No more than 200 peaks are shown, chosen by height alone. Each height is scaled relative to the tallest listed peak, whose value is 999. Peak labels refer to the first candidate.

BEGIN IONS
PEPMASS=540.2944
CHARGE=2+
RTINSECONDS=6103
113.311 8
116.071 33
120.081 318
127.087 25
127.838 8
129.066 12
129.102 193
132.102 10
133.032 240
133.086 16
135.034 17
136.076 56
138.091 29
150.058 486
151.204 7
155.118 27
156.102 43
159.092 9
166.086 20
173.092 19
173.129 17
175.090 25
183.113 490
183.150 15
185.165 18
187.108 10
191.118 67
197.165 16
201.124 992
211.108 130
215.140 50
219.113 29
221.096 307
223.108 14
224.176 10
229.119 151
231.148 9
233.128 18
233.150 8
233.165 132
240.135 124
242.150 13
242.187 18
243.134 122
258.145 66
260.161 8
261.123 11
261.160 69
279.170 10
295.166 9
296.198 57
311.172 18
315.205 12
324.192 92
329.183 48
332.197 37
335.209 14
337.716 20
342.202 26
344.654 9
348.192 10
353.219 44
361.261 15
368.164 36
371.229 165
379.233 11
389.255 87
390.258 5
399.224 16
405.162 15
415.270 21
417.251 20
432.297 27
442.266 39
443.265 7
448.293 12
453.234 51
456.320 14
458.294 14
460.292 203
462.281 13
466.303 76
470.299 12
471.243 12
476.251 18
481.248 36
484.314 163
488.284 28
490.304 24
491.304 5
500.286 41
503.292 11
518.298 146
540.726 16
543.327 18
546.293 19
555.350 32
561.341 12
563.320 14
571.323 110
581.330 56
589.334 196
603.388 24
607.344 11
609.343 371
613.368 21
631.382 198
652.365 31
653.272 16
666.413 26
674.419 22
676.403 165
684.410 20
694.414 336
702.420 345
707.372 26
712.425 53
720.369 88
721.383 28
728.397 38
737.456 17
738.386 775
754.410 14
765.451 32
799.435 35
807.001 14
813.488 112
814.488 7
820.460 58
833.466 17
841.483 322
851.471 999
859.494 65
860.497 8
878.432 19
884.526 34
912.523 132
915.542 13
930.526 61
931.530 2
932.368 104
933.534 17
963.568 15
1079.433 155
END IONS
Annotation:
y1 +M	150.058
y2 +A	221.096
y3 +F	368.164
y4 +L	481.248
y5 +K	609.343
y6 +E	738.386
y7 +I	851.471
b2 +EV	229.119
b3 +I	342.202
b4 +E	471.243
b6 +KL	712.425
b7 +F	859.494
b8 +A	930.526
y6-H2O	720.369
y7-H2O	833.466
b2-H2O	211.108
b3-H2O	324.192
b4-H2O	453.234
b5-H2O	581.330
b6-H2O	694.414
b7-H2O	841.483
b8-H2O	912.523
a2	201.124
FA-CO internal	191.118
IE-CO internal	215.140
FA internal	219.113
LF-CO internal	233.165
EK-H2O internal	240.135
KL internal	242.187
IE internal	243.134
EK internal	258.145
LF internal	261.160
LFA internal	332.197
IEK-H2O internal	353.219
IEK internal	371.229
KLF internal	389.255
KLFA internal	460.292
VIEK internal	470.299
IEKL internal	484.314
EKLF internal	518.298
immonium F	120.081
KLF internal isotope	390.258
b7 isotope	860.497
b8 isotope	931.530
Best match: EVIEKLFAM
Posterior probability: 99%
Formula: C50H82N10O14S
Precursor error: +0.9 ppm
Share of listed intensity explained: 64%
Bonds covered: 7 of 8
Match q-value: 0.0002
Protein match: Endothelial PAS domain-containing protein 1 (EPAS1, Q99814)
Organism: Homo sapiens
Neutral mass: 1078.574 Da
Order taken from the database: E1-V2

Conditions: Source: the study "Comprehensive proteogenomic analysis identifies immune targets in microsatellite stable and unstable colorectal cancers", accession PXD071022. The sample is from Homo sapiens. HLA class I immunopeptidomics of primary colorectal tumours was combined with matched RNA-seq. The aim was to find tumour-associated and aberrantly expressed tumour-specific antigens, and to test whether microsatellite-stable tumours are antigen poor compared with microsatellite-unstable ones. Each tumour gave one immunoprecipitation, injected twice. Sample details: material: primary tumor tissue (colon); clinical group: colorectal adenocarcinoma; extract: HLA class I peptides (W6/32 immunoprecipitation). Keep in mind that nobody digested this sample with a protease before measuring it. Mass spectrometer: Orbitrap Ascend.